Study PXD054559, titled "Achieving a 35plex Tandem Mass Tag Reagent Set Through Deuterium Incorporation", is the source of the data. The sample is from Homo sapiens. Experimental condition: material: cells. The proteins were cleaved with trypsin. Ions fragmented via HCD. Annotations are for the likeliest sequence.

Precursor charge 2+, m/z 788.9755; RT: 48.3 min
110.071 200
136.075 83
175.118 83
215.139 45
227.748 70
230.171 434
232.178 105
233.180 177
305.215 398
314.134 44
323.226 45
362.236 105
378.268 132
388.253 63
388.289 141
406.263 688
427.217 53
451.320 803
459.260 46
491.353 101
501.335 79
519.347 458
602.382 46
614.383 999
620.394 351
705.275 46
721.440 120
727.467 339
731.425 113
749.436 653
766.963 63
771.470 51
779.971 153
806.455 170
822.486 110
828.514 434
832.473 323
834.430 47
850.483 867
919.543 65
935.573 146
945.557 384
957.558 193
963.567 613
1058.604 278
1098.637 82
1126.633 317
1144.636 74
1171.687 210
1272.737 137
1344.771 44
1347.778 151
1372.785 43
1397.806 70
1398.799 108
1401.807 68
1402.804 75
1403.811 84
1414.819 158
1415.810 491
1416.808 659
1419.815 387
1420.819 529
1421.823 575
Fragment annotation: y1+ (451.320) | y2+ (614.383) | y3+ (727.467) | y4+ (828.514) | y5+ (957.558) | y6+ (1058.604) | y7+ (1171.687) | b1+ (406.263) | b2+ (519.347) | b3+ (620.394) | b4+ (749.436) | b5+ (850.483) | b6+ (963.567) | b7+ (1126.633) | b2-H2O+ (501.335) | b3-H2O+ (602.382) | b4-H2O+ (731.425) | b5-H2O+ (832.473) | b6-H2O+ (945.557) | a1+ (378.268) | a2+ (491.353) | a4+ (721.440) | a5+ (822.486) | a6+ (935.573) | a7+ (1098.637) | p-H2O++ (779.971) | int LT (215.139) | Imm-Y (136.075) | tag ion (305.215)
Top hit: (tmtpro)-TLTETIYK(tmtpro)
Match confidence: almost certain
Mods: a TMTpro tag on the N-terminus and a TMTpro tag on K8
Precursor error: -0.3 ppm
Share of listed intensity explained: 63%
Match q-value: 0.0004
Taxon: Homo sapiens